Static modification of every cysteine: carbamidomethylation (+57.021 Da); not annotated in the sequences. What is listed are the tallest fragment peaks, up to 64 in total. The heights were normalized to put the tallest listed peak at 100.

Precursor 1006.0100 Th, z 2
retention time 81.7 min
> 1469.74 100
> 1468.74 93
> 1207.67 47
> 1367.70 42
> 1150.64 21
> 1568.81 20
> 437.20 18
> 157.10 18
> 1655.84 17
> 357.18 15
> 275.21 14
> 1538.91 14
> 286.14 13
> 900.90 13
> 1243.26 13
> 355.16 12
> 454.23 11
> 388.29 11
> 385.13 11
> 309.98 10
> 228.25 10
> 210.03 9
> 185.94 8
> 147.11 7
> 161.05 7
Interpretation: GVEASVTCGSYAAQEIIKK
Confidence: 0.99
Runners-up: n/a
PTMs: only the fixed ones; Elemental formula: C86H143N23O30S; Monoisotopic mass: 2010.0092 Da; Mass error: -1.9 ppm; Matched intensity: 69%; Cleavages seen: 10 of 18; Protein's organism: Caenorhabditis elegans
Identified fragments:
> 1469.74 100 "y13 isotope"
> 1468.74 93 "y13"
> 1207.67 47 "y11"
> 1367.70 42 "y12"
> 1150.64 21 "y10"
> 1568.81 20 "?"
> 437.20 18 "?"
> 157.10 18 "b2"
> 1655.84 17 "?"
> 357.18 15 "b4"
> 275.21 14 "y2"
> 1538.91 14 "?"
> 286.14 13 "b3"
> 900.90 13 "?"
> 1243.26 13 "?"
> 355.16 12 "?"
> 454.23 11 "?"
> 388.29 11 "y3"
> 385.13 11 "?"
> 309.98 10 "?"
> 228.25 10 "?"
> 210.03 9 "?"
> 185.94 8 "?"
> 147.11 7 "y1"
> 161.05 7 "?"

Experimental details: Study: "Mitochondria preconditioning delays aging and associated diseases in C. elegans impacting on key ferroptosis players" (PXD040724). The sample was prepared from Caenorhabditis elegans. Sample details: material: whole worms; extract: tryptic digest of worm lysate. The sample was digested using trypsin. Note that the instrument was Q Exactive.